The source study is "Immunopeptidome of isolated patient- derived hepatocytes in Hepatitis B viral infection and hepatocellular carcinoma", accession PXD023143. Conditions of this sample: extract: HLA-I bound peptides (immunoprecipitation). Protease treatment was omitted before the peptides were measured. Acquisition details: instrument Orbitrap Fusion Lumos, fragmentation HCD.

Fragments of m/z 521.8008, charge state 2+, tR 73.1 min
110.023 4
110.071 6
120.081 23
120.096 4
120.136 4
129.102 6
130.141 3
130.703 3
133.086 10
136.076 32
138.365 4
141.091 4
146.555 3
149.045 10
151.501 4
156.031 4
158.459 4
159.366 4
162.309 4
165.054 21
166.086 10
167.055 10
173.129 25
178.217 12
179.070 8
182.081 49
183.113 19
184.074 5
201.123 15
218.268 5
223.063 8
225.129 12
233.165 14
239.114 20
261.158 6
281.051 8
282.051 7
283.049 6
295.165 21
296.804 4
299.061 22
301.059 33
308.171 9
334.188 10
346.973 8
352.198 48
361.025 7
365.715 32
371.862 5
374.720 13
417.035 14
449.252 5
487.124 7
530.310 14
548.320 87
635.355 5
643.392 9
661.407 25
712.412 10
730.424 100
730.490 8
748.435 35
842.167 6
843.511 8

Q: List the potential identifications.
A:
- HTIPVISLY (99%)

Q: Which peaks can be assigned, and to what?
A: 730.424 = b7-H2O; 548.320 = b5; 182.081 = y1; 352.198 = b3; 748.435 = b7; 136.076 = imm Y; 365.715 = b7-H2O++; 173.129 = IS-CO internal; 661.407 = b6; 295.165 = y2; 239.114 = b2; 183.113 = IS-H2O internal; 201.123 = IS internal; 530.310 = b5-H2O; 374.720 = b7++; 225.129 = b4++; 334.188 = b3-H2O; 643.392 = b6-H2O; 843.511 = b8-H2O; 110.071 = imm H; 449.252 = b4

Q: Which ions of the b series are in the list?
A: b2, b3, b4, b5, b6 and b7.

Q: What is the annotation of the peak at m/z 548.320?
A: The peak at m/z 548.320 is assigned to b5, which represents the first 5 residues (HTIPV), charge 1+.